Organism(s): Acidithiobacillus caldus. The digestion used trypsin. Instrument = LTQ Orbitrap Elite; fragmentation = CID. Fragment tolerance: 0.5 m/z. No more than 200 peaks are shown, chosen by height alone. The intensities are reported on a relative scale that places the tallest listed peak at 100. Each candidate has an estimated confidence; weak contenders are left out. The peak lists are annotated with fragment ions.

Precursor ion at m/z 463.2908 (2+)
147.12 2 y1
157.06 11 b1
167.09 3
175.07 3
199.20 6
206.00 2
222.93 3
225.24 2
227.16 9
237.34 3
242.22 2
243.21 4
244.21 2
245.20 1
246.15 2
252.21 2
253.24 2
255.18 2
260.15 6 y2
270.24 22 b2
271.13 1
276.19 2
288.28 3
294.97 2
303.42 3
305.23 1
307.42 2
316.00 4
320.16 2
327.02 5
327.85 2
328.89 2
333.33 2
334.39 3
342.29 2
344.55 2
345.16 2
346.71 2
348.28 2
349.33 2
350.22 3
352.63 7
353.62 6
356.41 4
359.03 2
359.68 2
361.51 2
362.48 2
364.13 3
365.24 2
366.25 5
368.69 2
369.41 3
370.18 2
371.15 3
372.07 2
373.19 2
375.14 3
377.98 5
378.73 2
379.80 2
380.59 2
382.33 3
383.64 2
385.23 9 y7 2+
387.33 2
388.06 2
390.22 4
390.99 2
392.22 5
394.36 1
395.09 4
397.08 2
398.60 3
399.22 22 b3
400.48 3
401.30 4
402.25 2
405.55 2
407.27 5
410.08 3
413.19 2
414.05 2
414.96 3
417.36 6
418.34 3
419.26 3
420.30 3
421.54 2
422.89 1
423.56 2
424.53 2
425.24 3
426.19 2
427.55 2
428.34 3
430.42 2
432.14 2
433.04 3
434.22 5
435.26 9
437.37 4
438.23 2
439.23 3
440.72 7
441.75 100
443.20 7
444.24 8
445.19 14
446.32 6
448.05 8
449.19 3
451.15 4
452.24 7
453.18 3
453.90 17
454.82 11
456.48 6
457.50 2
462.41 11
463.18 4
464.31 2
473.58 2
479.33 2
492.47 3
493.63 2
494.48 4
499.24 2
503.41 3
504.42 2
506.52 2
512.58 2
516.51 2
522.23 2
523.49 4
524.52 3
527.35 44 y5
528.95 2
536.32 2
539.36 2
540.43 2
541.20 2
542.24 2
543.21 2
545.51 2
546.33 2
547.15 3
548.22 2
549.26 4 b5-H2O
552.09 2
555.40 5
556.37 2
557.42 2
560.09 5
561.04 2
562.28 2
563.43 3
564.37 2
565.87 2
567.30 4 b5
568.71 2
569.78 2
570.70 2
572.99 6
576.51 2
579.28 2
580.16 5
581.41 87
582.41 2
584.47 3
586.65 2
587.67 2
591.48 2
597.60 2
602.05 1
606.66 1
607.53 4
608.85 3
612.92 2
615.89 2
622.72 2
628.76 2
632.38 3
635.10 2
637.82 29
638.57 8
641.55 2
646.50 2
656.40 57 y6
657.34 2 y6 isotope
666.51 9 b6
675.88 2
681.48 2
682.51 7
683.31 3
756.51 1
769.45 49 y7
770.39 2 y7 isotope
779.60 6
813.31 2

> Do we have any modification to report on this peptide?
Yes, the following: carbamylation on the N-terminus.

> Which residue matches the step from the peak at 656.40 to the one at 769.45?
Spacing 113.05 -> leucine or isoleucine (L/I), residue mass 113.08.

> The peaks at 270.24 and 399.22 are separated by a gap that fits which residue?
The gap equals 128.98 and corresponds to glutamate (E), which has a residue mass of 129.04.

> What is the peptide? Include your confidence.
(carb)-LLEPAVLK [highly likely]

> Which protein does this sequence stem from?
Ferritin (BAE27_14090, A0A1E7YYQ1), residues 81 to 88.